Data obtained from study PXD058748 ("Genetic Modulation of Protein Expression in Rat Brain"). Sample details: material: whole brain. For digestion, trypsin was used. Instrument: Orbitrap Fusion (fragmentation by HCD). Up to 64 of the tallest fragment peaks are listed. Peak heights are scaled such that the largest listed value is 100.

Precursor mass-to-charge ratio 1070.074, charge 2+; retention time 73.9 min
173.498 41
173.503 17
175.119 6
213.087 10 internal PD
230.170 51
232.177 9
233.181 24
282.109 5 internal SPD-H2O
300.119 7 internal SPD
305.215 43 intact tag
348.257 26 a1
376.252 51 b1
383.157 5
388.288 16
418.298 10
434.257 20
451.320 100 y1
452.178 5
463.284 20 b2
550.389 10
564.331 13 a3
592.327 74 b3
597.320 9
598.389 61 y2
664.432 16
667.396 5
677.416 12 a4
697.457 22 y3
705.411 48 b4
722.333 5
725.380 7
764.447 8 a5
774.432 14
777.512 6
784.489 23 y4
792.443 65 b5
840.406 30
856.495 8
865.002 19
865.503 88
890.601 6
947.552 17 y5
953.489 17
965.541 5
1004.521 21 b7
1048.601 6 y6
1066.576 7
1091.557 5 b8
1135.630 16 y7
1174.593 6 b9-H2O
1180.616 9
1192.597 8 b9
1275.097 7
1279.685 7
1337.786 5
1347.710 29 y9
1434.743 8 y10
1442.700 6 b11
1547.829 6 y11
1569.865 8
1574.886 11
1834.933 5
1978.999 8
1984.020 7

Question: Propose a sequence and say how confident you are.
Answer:
* [TMTpro]-ASELSPDSTYSVFK[TMTpro] - 99%